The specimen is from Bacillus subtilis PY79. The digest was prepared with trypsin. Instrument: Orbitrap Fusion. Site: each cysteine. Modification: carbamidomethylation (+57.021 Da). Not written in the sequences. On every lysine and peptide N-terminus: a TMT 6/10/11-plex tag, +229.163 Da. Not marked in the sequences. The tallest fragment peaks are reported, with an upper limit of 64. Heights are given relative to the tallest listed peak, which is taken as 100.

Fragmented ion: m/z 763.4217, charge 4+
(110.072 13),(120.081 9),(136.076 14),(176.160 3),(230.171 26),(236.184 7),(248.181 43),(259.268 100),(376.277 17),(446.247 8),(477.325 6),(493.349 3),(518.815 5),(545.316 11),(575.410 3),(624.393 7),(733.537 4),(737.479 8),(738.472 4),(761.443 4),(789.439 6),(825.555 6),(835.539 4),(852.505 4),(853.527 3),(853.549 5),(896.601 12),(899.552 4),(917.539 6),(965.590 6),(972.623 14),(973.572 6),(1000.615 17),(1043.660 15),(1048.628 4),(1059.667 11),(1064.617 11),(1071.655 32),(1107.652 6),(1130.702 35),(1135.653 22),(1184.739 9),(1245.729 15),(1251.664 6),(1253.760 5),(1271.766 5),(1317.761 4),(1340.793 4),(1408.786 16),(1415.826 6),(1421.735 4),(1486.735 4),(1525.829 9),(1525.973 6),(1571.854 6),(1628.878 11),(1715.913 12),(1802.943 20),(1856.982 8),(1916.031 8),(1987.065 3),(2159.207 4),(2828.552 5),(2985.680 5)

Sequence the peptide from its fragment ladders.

Charge 4+ and m/z 763.4217 put the neutral mass of the precursor at 3049.658 Da.

y series | from C-terminus | start H2O + H+ (19.018):
y1 376.277: +357.259 = K(+229.16)
y2 733.537: +357.260 = K(+229.16)
y3 896.601: +163.064 = Y
y4 1059.667: +163.066 = Y
y5 1130.702: +71.035 = A
y6 1245.729: +115.027 = D
y7 1408.786: +163.057 = Y
y8 1571.854: +163.068 = Y
y9 1628.878: +57.024 = G
y10 1715.913: +87.035 = S
y11 1802.943: +87.030 = S
y12 1916.031: +113.088 = L/I
y13 1987.065: +71.034 = A
Intact peptide (MH+) less the final y ion: 1063.60 = a gap that this step does not resolve

From the N-terminus, the b series, with one proton (1.007) as its origin:
b? 917.539: +916.532 = a gap that this step does not resolve
b? 1064.617: +147.078 = F
b? 1135.653: +71.036 = A

So far the sequence reads (916.532 Da)FALSSGYYDAYYKK, with masses in place of the unread parts. Read L as L or I.

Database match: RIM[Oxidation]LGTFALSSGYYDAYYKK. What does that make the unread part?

916.532 = [TMT6plex]-RIM[Oxidation]LGT (calculated 916.537)
The whole peptide comes to 3049.656 Da, against 3049.658 measured.

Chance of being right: 99%
Peak assignments:
- 1130.702: y5
- 1071.655: b8-CH4SO
- 230.171: intact tag
- 1135.653: b8
- 1802.943: y11
- 376.277: y1
- 1000.615: b7-CH4SO
- 1408.786: y7
- 1245.729: y6
- 136.076: imm Y
- 1715.913: y10
- 896.601: y3
- 1059.667: y4
- 1628.878: y9
- 1064.617: b7
- 120.081: imm F
- 1184.739: b9-CH4SO
- 1856.982: b15-CH4SO
- 1916.031: y12
- 1571.854: y8
- 917.539: b6
- 1107.652: a8
- 1415.826: b12-CH4SO
- 1271.766: b10-CH4SO
- 853.549: b6-CH4SO
- 733.537: y2
- 1317.761: b10-H2O
- 1987.065: y13